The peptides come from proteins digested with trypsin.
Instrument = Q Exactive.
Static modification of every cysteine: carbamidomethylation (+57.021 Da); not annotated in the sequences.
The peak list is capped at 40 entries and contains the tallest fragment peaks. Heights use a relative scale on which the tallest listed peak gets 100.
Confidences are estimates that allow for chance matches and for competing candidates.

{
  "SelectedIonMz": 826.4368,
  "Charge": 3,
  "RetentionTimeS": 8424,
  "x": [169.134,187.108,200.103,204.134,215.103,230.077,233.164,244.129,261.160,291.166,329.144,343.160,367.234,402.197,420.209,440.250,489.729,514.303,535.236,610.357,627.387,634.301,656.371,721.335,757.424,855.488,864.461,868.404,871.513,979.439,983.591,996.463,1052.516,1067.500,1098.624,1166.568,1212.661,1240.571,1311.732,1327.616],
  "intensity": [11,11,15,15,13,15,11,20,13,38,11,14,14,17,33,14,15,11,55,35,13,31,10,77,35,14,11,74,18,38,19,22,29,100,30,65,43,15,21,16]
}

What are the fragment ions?
204.13 y2; 291.17 y3; 420.21 y4; 535.24 y5; 634.30 y6; 721.34 y7; 868.40 y8; 996.46 y9; 1067.50 y10; 1166.57 y11; 244.13 b2; 440.25 b4; 610.36 b6; 757.42 b7; 983.59 b9; 1098.62 b10; 1212.66 b11; 1311.73 b12; 656.37 b12(2+); 187.11 y2-NH3; 402.20 y4-H2O; 979.44 y9-NH3; 489.73 y9-H2O(2+); 200.10 internal AQ; 215.10 internal VD; 230.08 internal DN; 233.16 internal LF-CO; 261.16 internal LF; 329.14 internal DNV; 343.16 internal LDN; 367.23 internal PVGL; 514.30 internal PVGLF; 627.39 internal PVGLFL

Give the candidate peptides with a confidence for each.
KDPVGLFLLDNVVAQFSVDESGK
Reliability: 0.99